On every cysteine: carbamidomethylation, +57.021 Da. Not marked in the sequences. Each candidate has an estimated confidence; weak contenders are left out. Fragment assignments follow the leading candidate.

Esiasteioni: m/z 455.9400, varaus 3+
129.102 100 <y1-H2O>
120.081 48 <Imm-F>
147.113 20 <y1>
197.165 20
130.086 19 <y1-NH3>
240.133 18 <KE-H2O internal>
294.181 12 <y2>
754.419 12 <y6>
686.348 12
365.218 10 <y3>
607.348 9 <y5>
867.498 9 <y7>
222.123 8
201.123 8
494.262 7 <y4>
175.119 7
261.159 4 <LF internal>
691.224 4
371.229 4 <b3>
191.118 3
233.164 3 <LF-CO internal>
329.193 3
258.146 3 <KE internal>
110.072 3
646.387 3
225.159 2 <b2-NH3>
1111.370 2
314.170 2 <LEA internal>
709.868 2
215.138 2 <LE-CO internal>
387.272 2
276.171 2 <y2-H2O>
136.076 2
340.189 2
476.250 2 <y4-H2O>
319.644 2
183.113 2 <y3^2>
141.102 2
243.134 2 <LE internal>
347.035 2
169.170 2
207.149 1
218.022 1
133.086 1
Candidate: IKEKLFLEAFK
Reliability: probable
Formula: C67H108N14O16
Error: -6.3 ppm
Matched intensity: 76%
Backbone bonds with an ion: 8 of 10
Taxon: Homo sapiens
Neutral mass: 1364.798 Da
Residues the ladder does not order: I1-E3

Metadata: The material is from Homo sapiens. Peptides were generated by digestion with trypsin. Fragmentation used: HCD.